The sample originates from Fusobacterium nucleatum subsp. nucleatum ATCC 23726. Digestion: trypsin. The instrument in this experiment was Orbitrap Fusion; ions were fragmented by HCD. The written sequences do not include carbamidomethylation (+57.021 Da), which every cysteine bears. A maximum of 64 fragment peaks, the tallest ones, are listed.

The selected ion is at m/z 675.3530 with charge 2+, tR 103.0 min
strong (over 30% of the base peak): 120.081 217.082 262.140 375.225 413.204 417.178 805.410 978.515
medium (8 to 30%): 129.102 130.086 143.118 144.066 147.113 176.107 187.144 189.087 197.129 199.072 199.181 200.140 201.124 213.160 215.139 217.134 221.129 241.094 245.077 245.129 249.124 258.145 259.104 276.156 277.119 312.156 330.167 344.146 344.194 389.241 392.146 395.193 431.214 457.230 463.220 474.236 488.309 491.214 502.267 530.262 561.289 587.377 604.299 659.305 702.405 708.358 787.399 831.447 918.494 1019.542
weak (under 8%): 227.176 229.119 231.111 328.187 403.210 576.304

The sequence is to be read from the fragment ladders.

A precursor at m/z 675.3530 with charge 2+ means a neutral mass of 1348.691 Da.

y series, C-terminal residue first, counted from water plus a proton (19.018):
y1 147.113: +128.095 = K
y2 262.140: +115.027 = D
y3 375.225: +113.085 = L/I
y4 488.309: +113.084 = L/I
y5 587.377: +99.068 = V
y6 702.405: +115.028 = D
y7 831.447: +129.042 = E
y8 978.515: +147.068 = F
Step from the final y ion to the whole peptide (MH+): 371.18 = residues not identified by this step

Result: [gap 371.18]FEDVLLDK, incomplete where a mass is shown. Any L could be I.

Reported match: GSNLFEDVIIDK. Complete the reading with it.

Gap 371.18 -> GSNL (371.180)
The peptide's calculated mass is 1348.687 Da.

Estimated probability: 0.99
Annotated peaks:
ion	m/z
y2	262.140
y3	375.225
imm(F)	120.081
y8	978.515
y1	147.113
b3	259.104
internal FED	392.146
y1-18	129.102
internal EDV	344.146
y7	831.447
y4	488.309
internal FEDV	491.214
internal EDVI	457.230
y6	702.405
y1-17	130.086
b3-18	241.094
y5	587.377
internal DVI	328.187
a3	231.111
Probable second peptide in the scan: DTLTLPFGDIEK (2+), giving b2 217.082, y2 276.156, b3 330.167, y3 389.241, b4 431.214, y5 561.289, y6 708.358, y7 805.410, y8 918.494, y9 1019.542